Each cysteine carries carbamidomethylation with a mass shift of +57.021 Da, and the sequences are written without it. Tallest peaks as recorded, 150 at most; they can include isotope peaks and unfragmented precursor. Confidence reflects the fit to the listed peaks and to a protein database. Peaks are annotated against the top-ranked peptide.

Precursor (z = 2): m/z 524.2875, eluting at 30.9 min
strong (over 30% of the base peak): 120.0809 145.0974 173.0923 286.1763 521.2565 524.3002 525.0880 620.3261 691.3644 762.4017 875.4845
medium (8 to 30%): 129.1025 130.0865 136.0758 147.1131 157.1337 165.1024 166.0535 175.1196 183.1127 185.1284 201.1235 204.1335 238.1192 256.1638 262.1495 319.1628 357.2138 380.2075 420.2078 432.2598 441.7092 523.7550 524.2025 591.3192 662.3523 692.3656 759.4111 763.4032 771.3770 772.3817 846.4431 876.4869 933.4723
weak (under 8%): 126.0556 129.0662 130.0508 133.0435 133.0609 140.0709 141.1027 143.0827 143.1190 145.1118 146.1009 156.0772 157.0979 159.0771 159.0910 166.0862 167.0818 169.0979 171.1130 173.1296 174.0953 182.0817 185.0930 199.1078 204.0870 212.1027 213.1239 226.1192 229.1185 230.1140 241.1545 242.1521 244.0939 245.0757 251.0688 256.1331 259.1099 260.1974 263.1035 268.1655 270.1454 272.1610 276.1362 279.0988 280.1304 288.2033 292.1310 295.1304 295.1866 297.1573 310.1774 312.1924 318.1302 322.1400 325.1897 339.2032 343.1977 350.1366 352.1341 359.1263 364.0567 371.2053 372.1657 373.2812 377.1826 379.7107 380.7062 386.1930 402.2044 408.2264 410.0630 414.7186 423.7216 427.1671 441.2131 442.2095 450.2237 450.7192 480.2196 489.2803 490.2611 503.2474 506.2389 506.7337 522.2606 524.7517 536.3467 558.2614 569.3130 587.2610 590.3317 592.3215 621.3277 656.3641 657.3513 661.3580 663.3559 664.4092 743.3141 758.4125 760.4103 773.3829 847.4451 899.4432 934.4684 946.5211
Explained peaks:
y1	147.1131
y2	204.1335
y3	319.1628
y4	420.2078
y5	521.2565
y6	620.3261
y7	691.3644
y8	762.4017
y9	875.4845
y10	946.5211
b2	173.0923
b3	286.1763
b4	357.2138
y1-H2O	129.1025
y1-NH3	130.0865
y5-H2O	503.2474
b3-H2O	268.1655
b4-H2O	339.2032
a2	145.0974
internal-AA	143.0827
internal-AV-CO	143.1190
internal-AL-CO	157.1337
internal-AV	171.1130
internal-VT-CO	173.1296
internal-VT-H2O	183.1127
internal-AL	185.1284
internal-VT	201.1235
internal-AAV	242.1521
internal-ALA	256.1638
internal-AVT	272.1610
internal-TTD	318.1302
internal-AAVT	343.1977
a2 iso1	146.1009
b2 iso1	174.0953
y5 iso1	522.2606
y6 iso1	621.3277
y7 iso1	692.3656
y8 iso1	763.4032
y9 iso1	876.4869
First choice: TALAAVTTDGK
Chance of being right: 0.99
Also possible: none
PTMs: none; Molecular formula: C44H78N12O17; Mass error: -0.3 ppm; Intensity explained: 47%; Bond coverage: 10 of 10; From protein: SspA (sspA, C5H8J4); Cleavage: one end was not made by the enzyme

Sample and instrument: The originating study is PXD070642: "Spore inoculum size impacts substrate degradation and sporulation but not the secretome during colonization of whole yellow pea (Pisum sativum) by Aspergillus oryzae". The study covers Lathyrus oleraceus and Aspergillus oryzae RIB40. Recorded for this sample: material: aqueous extract of colonized pea; time: 7 days; medium: whole yellow pea (solid-state fermentation). Digestion was done with trypsin. The mass spectrometer was Orbitrap Exploris 480.